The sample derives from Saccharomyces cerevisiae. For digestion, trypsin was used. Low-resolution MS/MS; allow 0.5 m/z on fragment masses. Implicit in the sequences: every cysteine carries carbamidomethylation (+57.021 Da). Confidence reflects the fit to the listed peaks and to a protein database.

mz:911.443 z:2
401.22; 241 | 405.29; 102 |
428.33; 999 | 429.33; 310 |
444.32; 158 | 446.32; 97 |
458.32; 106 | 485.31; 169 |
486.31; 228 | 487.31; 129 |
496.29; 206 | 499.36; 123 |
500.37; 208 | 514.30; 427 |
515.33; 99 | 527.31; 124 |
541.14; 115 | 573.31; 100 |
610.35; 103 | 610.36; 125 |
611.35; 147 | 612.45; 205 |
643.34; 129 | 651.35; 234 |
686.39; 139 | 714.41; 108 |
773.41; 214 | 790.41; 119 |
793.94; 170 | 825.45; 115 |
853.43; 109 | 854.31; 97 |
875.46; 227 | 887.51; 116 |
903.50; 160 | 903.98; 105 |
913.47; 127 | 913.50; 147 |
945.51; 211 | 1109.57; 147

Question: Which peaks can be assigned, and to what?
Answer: 458.32 [y4]; 686.39 [y6]; 773.41 [y7]; 945.51 [y9]; 825.45 [y16 2+]; 401.22 [b5]; 514.30 [b6]; 714.41 [b8]; 496.29 [b6-H2O]; 610.36 [b7-NH3]; 486.31 [a6]; 515.33 [b6 M+1]

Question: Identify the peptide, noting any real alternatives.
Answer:
1. ATNGGILSYATSNNDVPK	0.90

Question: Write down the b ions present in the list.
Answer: b5, b6 and b8.